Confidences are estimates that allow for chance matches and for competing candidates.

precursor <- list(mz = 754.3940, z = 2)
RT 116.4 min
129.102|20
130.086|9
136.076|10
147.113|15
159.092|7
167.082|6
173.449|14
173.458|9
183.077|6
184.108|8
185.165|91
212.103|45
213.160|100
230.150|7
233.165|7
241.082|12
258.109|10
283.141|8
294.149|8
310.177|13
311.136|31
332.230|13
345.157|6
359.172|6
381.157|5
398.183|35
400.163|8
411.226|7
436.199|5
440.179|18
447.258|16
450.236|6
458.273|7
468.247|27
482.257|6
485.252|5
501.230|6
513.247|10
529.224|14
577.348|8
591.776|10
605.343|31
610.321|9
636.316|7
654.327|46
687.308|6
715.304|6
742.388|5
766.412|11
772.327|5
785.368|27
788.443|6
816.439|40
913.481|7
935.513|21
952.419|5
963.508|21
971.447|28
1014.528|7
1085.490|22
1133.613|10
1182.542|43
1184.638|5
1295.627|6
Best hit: VLLPNWMWGTYK (confidence 99%)
PTMs: none; Chemical formula: C74H106N16O16S; Calculated monoisotopic mass: 1506.7693 Da; Explained intensity: 60%; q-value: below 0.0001; Protein: Aminotransferase (HMPREF0397_0747, D5RC12); Species: Fusobacterium nucleatum; Observed mass: 1506.773 Da; Order not shown by the fragments: V1-L2
Peak labels: 129.10: y1-H2O, 130.09: y1-NH3, 136.08: imm(Y), 147.11: y1, 159.09: imm(W), 184.11: internal PN-CO, 185.17: a2, 212.10: internal PN, 213.16: b2, 310.18: y2, 345.16: internal WGT, 398.18: internal PNW, 411.23: y3, 450.24: y4-H2O, 468.25: y4, 529.22: internal PNWM, 591.78: y9++, 636.32: y5-H2O, 654.33: y5, 715.30: internal PNWMW, 772.33: internal PNWMWG, 785.37: y6, 971.45: y7, 1085.49: y8, 1182.54: y9, 1295.63: y10

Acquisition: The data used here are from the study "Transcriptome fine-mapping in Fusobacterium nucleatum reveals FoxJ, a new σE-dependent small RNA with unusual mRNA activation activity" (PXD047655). The origin of the sample is Fusobacterium nucleatum subsp. nucleatum ATCC 23726. Sample conditions: strain: ATCC 23726; material: cells; genome: NZ_CP028109.1. Digestion enzyme: trypsin. Data were collected with HCD fragmentation on Orbitrap Fusion.